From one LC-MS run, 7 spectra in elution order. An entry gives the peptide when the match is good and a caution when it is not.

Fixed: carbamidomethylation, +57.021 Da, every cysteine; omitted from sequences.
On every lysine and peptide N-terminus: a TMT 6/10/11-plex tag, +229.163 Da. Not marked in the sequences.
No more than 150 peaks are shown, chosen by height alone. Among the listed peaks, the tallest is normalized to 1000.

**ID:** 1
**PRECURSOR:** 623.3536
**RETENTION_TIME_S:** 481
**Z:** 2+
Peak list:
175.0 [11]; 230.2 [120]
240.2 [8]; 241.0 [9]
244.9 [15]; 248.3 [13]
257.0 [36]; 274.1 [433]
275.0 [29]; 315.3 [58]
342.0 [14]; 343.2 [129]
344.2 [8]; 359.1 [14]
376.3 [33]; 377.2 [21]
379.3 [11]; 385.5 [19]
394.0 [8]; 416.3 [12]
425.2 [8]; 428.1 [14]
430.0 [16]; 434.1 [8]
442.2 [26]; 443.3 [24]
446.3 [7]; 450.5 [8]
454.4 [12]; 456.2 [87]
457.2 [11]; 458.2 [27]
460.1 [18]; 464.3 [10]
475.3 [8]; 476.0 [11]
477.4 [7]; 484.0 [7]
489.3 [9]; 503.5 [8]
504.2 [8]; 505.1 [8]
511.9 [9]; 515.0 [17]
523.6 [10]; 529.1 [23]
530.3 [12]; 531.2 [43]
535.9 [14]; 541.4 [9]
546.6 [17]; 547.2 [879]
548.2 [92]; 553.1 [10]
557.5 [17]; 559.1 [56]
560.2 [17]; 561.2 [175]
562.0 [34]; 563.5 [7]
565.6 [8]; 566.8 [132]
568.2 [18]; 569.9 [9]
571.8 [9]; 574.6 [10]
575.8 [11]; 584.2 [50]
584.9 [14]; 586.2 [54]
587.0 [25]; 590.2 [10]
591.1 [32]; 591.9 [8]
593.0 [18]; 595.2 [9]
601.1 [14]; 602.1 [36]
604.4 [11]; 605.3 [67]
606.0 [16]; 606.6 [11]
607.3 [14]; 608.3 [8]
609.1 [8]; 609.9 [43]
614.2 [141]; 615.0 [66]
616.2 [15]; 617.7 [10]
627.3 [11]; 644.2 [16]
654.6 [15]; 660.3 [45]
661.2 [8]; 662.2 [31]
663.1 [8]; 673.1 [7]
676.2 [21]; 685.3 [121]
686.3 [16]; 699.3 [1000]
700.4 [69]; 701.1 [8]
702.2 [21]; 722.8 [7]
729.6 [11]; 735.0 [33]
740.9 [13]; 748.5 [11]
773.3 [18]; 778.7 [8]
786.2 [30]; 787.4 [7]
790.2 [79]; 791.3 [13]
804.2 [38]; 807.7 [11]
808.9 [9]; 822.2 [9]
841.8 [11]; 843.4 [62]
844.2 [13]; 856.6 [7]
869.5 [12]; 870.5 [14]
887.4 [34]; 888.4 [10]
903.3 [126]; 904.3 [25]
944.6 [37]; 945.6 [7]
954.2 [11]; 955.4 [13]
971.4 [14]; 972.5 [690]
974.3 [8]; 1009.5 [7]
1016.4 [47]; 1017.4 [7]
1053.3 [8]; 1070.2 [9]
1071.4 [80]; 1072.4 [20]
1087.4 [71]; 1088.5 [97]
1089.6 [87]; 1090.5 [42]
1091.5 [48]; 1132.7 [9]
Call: LLQDSGEVR (high, 99%)
Fragment assignments: 547.2 (y5), 662.2 (y6 +D), 790.2 (y7 +Q), 903.3 (y8 +L), 343.2 (b1 +L), 456.2 (b2 +L), 584.2 (b3 +Q), 699.3 (b4 +D), 843.4 (b6 +SG), 972.5 (b7 +E), 1071.4 (b8 +V), 257.0 (y2-NH3), 442.2 (y4-H2O), 529.1 (y5-H2O), 274.1 (y2 or y5++), 614.2 (parent-H2O++), 457.2 (b2 M+1), 548.2 (y5 M+1), 663.1 (y6 M+1), 700.4 (b4 M+1), 791.3 (y7 M+1), 844.2 (b6 M+1), 904.3 (y8 M+1), 1072.4 (b8 M+1)

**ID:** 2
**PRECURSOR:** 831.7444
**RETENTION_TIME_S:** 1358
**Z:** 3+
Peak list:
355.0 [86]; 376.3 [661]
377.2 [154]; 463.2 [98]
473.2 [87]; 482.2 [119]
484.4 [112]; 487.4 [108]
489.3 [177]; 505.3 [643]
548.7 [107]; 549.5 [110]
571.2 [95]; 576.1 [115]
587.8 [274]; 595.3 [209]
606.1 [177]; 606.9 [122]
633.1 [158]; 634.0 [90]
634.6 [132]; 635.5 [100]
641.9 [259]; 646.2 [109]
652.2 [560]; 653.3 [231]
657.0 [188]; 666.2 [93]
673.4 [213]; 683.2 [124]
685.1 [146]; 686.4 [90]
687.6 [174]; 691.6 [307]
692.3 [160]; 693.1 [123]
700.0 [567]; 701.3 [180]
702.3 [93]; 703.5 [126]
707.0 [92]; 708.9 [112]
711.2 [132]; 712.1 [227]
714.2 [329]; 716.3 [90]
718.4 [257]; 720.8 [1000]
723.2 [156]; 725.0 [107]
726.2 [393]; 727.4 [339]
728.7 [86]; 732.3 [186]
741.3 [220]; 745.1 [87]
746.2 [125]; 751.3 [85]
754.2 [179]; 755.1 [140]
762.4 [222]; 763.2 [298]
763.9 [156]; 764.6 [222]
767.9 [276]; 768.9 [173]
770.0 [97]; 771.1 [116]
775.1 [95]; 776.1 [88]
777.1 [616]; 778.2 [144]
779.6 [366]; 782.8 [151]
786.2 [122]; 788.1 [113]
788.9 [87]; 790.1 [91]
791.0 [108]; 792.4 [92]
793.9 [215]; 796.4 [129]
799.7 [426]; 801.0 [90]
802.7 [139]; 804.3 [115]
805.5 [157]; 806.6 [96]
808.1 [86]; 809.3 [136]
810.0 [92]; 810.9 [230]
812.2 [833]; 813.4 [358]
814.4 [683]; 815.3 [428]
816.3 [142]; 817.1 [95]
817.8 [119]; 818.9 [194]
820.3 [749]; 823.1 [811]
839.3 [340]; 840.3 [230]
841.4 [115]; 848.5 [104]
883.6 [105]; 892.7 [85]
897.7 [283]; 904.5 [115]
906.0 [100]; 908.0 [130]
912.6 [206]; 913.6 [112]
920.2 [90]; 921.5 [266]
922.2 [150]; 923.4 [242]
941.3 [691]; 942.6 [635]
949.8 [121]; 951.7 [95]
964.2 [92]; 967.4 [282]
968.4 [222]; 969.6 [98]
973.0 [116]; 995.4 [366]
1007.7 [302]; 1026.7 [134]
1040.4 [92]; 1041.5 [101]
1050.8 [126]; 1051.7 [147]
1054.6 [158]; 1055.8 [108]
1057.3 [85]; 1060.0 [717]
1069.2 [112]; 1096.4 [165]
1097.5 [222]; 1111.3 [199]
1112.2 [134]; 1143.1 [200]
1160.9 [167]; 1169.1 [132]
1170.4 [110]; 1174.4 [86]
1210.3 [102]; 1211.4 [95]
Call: HDIMIQEN[Deamidated]GNGLECFEK (medium, 75%); alternatively HDIMIQENGN[Deamidated]GLECFEK (very low, 15%)
Localization is not certain.
Fragment assignments, taking the likeliest candidate: 376.3 (y1 +K), 505.3 (y2 +E), 652.2 (y3 +F), 812.2 (y4 +C), 941.3 (y5 +E), 641.9 (y9++), 763.9 (y11++ +EN[Deamidated]), 482.2 (b2 +HD), 595.3 (b3 +I), 726.2 (b4 +M), 839.3 (b5 +I), 967.4 (b6 +Q), 1096.4 (b7 +E), 691.6 (b10++ +N[Deamidated]GN), 720.8 (b11++ +G), 777.1 (b12++ +L), 921.5 (b14++ +EC), 995.4 (b15++ +F), 1060.0 (b16++ +E), 377.2 (y1 M+1), 653.3 (y3 M+1), 813.4 (y4 M+1), 840.3 (b5 M+1), 968.4 (b6 M+1)

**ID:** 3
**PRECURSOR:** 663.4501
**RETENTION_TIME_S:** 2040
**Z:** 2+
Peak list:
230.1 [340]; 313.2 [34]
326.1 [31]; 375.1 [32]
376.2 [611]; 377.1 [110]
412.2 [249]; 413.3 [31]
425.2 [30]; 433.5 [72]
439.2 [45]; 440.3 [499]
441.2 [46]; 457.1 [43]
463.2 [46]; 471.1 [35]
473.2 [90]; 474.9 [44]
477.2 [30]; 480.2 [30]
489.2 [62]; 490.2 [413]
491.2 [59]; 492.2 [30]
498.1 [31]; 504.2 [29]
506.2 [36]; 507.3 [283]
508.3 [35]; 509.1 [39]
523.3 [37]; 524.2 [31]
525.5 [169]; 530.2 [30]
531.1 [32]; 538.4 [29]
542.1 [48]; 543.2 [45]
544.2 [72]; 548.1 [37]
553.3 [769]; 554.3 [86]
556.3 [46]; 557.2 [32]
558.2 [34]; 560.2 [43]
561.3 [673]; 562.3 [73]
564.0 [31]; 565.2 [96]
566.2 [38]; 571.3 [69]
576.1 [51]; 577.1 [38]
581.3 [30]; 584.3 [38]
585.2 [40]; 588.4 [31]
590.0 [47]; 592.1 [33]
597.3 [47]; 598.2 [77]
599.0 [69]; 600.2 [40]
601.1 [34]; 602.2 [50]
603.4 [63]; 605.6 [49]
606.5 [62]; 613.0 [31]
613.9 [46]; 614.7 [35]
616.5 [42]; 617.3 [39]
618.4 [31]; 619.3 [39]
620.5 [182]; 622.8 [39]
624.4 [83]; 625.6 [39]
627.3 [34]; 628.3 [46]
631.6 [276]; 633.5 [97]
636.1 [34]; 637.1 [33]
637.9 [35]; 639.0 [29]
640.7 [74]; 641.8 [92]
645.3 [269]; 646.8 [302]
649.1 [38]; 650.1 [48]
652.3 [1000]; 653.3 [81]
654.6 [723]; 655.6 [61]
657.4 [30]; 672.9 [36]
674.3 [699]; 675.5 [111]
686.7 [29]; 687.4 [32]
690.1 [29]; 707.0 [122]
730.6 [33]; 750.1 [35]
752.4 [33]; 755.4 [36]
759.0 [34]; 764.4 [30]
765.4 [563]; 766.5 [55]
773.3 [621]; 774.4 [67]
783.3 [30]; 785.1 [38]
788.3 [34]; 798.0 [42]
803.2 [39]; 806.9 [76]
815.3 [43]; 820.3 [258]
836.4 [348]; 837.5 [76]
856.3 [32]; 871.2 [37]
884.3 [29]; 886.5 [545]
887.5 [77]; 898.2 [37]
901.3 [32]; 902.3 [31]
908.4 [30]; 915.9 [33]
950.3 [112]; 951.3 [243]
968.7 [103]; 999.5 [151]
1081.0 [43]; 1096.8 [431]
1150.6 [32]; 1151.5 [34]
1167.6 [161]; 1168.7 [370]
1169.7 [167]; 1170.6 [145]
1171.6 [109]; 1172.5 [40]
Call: PILVLANK (fairly high, 90%); alternatively PLLVIANK (very low, 5%)
Leucine and isoleucine cannot be told apart here.
Fragment assignments, taking the likeliest candidate: 376.2 (y1 +K), 490.2 (y2 +N), 561.3 (y3 +A), 674.3 (y4 +L), 773.3 (y5 +V), 886.5 (y6 +L), 999.5 (y7 +I), 440.3 (b2 +PI), 553.3 (b3 +L), 652.3 (b4 +V), 765.4 (b5 +L), 836.4 (b6 +A), 473.2 (y2-NH3), 544.2 (y3-NH3), 412.2 (a2), 624.4 (a4), 654.6 (parent-H2O++), 377.1 (y1 M+1), 441.2 (b2 M+1), 491.2 (y2 M+1), 554.3 (b3 M+1), 562.3 (y3 M+1), 653.3 (b4 M+1), 675.5 (y4 M+1), 766.5 (b5 M+1), 774.4 (y5 M+1), 837.5 (b6 M+1), 887.5 (y6 M+1)

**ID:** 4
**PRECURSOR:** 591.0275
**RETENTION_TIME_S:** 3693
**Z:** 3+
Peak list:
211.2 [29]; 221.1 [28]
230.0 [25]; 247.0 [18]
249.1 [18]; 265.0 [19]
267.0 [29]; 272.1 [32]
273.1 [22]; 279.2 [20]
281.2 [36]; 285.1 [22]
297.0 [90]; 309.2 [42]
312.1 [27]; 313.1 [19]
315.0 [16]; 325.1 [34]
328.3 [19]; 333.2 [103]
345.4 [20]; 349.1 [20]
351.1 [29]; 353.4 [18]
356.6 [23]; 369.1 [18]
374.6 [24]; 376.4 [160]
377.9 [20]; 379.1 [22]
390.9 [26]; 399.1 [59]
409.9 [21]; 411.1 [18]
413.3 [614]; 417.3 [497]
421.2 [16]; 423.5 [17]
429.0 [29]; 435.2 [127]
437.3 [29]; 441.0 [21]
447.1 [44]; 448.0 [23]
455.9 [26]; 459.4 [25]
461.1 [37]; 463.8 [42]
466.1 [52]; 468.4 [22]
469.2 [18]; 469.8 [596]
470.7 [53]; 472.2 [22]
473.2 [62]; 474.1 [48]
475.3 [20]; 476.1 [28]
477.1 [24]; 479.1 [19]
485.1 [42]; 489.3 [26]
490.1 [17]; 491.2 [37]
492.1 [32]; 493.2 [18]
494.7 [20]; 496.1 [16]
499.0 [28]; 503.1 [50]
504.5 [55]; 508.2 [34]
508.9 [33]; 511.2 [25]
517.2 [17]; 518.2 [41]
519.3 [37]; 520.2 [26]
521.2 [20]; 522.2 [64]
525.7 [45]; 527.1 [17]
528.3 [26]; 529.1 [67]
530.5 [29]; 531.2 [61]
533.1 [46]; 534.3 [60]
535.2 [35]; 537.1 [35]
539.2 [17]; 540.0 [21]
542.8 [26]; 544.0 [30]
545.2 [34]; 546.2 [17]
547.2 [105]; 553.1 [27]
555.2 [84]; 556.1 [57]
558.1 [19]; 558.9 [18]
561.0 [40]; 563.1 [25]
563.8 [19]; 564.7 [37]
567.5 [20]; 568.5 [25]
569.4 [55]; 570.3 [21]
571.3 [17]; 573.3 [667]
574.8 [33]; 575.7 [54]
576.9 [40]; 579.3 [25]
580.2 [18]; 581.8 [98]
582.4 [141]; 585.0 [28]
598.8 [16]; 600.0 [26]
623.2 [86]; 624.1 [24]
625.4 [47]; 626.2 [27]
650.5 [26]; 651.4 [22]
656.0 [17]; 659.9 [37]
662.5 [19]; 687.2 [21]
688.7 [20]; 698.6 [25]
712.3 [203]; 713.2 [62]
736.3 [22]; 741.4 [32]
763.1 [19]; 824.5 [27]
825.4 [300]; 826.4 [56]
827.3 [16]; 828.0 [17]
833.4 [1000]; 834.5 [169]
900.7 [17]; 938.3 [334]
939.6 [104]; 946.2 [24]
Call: AAILNLLPITSYPR (high, 99%)
Fragment assignments: 272.1 (y2 +PR), 435.2 (y3 +Y), 522.2 (y4 +S), 623.2 (y5 +T), 736.3 (y6 +I), 833.4 (y7 +P), 417.3 (y7++), 712.3 (b5), 825.4 (b6 +L), 413.3 (b6++), 469.8 (b7++ +L), 624.1 (y5 M+1), 713.2 (b5 M+1), 826.4 (b6 M+1), 834.5 (y7 M+1)

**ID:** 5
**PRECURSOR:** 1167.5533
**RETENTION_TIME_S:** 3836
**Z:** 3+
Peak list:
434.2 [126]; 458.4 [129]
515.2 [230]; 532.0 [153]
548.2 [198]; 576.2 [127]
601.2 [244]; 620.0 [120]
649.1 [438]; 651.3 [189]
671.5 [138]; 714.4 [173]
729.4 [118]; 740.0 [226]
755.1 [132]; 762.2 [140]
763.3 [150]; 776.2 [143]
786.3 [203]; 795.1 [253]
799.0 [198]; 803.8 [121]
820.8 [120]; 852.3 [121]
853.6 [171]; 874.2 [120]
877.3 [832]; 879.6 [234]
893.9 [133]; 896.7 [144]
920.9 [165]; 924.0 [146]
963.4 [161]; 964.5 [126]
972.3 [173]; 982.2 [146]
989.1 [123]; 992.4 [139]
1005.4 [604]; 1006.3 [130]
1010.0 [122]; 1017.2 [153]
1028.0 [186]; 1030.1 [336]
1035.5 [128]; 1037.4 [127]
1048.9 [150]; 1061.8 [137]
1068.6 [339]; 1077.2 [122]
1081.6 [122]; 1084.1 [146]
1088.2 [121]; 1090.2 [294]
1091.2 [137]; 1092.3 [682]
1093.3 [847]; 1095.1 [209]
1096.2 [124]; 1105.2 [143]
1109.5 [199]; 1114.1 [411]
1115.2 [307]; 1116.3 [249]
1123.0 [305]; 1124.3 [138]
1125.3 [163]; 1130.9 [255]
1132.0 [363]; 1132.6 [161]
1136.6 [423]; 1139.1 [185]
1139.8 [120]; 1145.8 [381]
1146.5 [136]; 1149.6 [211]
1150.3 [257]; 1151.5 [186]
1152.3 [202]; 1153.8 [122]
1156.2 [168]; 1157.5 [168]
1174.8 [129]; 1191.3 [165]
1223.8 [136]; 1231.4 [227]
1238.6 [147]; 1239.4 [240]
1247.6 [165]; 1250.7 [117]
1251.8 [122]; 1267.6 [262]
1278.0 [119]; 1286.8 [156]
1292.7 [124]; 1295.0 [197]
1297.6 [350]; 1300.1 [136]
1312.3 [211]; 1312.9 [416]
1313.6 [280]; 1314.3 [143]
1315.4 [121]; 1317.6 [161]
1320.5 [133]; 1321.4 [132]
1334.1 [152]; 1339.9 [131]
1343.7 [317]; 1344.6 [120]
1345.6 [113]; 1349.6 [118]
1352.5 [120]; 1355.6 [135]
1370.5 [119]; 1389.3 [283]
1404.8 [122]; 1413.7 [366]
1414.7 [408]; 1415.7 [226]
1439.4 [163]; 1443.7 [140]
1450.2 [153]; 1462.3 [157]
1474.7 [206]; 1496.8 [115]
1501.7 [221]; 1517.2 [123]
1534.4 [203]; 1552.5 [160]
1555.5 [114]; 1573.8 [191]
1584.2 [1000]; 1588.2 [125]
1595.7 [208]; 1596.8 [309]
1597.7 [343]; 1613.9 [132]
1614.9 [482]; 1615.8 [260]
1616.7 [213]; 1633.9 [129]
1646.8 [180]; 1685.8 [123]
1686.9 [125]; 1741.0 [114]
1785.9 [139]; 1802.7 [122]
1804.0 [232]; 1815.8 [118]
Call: ELELADDVDLASIAENMEGYSGADITNVCR selected as M+1 (fairly high, 90%)
Fragment assignments: 434.2 (y3 +VCR), 548.2 (y4 +N), 649.1 (y5 +T), 762.2 (y6 +I), 877.3 (y7 +D), 1005.4 (y9 +GA), 1092.3 (y10 +S), 1450.2 (y27++), 601.2 (b3 +ELE), 714.4 (b4 +L), 1413.7 (b11), 1030.1 (b17++), 1123.0 (b19++ +EG), 1595.7 (b13-H2O), 1114.1 (b19-H2O++), 1312.3 (b23++ or y12), 1006.3 (y9 M+1)

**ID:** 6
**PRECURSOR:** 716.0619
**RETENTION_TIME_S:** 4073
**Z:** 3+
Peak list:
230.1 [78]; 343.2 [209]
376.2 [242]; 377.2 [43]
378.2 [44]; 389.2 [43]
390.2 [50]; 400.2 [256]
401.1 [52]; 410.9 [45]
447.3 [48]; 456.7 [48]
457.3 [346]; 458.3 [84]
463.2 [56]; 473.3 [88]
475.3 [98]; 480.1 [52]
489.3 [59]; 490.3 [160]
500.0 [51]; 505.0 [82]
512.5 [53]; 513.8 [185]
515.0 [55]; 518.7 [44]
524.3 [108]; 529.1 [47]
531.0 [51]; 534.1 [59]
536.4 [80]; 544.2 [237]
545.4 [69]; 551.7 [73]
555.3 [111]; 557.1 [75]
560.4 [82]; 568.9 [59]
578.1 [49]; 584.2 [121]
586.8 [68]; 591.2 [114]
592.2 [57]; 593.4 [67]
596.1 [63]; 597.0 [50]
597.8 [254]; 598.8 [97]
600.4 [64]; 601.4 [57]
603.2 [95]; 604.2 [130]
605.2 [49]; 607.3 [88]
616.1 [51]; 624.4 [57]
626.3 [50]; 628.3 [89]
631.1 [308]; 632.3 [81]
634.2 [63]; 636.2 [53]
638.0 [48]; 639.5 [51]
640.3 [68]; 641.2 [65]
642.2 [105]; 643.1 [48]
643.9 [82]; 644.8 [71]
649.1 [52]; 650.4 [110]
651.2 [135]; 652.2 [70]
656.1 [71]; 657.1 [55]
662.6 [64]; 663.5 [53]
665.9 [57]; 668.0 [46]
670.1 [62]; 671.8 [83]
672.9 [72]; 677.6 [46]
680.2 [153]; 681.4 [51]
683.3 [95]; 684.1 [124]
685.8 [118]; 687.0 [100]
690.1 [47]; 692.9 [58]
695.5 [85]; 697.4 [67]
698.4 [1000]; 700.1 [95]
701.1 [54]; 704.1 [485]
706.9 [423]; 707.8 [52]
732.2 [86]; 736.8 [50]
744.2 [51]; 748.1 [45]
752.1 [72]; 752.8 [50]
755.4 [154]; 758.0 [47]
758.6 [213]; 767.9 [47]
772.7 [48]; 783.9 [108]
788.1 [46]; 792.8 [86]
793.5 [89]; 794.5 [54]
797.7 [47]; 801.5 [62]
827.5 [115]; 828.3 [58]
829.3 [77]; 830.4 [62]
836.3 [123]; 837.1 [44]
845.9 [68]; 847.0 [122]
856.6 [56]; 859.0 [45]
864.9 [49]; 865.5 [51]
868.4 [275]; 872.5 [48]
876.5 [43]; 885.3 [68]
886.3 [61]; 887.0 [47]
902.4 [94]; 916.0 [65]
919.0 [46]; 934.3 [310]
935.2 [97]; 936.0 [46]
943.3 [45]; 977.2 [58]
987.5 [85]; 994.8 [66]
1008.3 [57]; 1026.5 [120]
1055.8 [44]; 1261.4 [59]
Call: LLVSLLGTWSDTSSGGPAR (high, 99%)
Fragment assignments: 400.2 (y4), 457.3 (y5 +G), 544.2 (y6 +S), 631.1 (y7 +S), 732.2 (y8 +T), 934.3 (y10 +SD), 555.3 (b3 +LLV), 642.2 (b4 +S), 755.4 (b5 +L), 868.4 (b6 +L), 1026.5 (b8 +GT), 607.3 (b9++ +W), 650.4 (b10++ +S), 758.6 (b12++ +DT), 597.8 (b9-H2O++), 792.8 (b13-H2O++), 343.2 (b1 or y3), 902.4 (y18++ or b16++), 401.1 (y4 M+1), 458.3 (y5 M+1), 643.1 (b4 M+1), 935.2 (y10 M+1)

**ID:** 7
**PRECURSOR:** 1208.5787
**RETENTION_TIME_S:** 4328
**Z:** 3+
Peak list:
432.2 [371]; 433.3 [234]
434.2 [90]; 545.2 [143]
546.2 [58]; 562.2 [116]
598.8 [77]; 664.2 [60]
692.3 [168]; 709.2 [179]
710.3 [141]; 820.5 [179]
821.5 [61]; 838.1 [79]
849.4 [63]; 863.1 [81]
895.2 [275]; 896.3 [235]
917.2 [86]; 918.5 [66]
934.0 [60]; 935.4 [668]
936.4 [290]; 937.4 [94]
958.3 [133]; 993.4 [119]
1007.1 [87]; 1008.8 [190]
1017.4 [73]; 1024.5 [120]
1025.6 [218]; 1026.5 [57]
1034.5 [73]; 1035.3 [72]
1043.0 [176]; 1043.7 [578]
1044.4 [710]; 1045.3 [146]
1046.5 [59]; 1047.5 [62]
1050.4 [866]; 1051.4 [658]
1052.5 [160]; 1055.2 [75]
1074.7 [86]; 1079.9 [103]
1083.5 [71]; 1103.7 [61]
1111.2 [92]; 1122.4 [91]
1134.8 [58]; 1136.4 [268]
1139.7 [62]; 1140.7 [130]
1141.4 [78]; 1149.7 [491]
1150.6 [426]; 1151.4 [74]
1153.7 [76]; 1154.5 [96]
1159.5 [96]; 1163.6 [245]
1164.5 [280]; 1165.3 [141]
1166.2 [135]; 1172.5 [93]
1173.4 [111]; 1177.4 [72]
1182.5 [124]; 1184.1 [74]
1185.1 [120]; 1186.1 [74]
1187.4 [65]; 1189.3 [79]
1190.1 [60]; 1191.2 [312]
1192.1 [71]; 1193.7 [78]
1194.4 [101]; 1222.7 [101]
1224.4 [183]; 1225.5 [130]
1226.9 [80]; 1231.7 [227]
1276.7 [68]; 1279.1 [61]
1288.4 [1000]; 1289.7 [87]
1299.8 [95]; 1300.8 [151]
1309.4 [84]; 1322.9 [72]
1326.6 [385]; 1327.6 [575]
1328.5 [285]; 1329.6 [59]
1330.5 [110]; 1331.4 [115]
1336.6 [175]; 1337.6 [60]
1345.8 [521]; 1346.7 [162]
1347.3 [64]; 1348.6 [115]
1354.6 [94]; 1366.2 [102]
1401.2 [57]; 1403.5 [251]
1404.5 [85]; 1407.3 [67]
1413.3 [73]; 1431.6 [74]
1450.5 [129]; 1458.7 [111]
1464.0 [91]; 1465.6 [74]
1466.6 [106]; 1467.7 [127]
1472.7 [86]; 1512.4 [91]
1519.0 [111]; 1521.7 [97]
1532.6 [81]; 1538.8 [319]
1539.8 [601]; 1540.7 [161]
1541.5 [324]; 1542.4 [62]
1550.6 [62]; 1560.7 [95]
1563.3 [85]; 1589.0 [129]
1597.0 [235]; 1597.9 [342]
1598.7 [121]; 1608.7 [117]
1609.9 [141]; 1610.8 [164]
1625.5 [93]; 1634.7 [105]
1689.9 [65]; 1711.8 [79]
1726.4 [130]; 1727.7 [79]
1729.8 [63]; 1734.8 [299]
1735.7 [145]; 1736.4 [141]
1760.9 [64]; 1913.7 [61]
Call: SDLFQDDLYPDTAGPEAALEAEEWFEGK and a sodium ion in place of a proton (+21.982 Da), position not fixed by the fragments (fairly high, 90%)
Fragment assignments: 433.3 (y2 +GK), 562.2 (y3 +E), 709.2 (y4 +F), 1024.5 (y6 +EW), 1608.7 (y12), 993.4 (y16++), 1043.7 (y17++ +T), 1149.7 (y19++ +PD), 1597.0 (y26++), 432.2 (b2 +SD), 545.2 (b3 +L), 692.3 (b4 +F), 935.4 (b6 +QD), 1050.4 (b7 +D), 1163.6 (b8 +L), 1326.6 (b9 +Y), 1538.8 (b11 +PD), 1044.4 (b17++), 1079.9 (b18++ +A), 1300.8 (b22++), 918.5 (b6-NH3), 820.5 (b5 or b12++), 434.2 (y2 M+1), 546.2 (b3 M+1), 936.4 (b6 M+1), 1051.4 (b7 M+1), 1609.9 (y12 M+1)

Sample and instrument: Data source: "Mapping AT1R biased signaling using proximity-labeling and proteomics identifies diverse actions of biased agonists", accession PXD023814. Material from Homo sapiens was analysed. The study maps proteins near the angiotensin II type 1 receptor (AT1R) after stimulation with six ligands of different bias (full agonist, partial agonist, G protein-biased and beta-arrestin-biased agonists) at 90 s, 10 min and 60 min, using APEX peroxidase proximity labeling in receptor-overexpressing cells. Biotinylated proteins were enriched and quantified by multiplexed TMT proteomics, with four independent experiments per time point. Recorded for this sample: material: cells (streptavidin-enriched proximity-labeled proteins); genotype: doxycycline-inducible AT1R-APEX overexpression; extract: biotin-streptavidin enrichment; method: TMT multiplexed labeling, Orbitrap. enzyme=trypsin. Fragmentation technique: CID. Fragment m/z values are accurate only to about 0.5.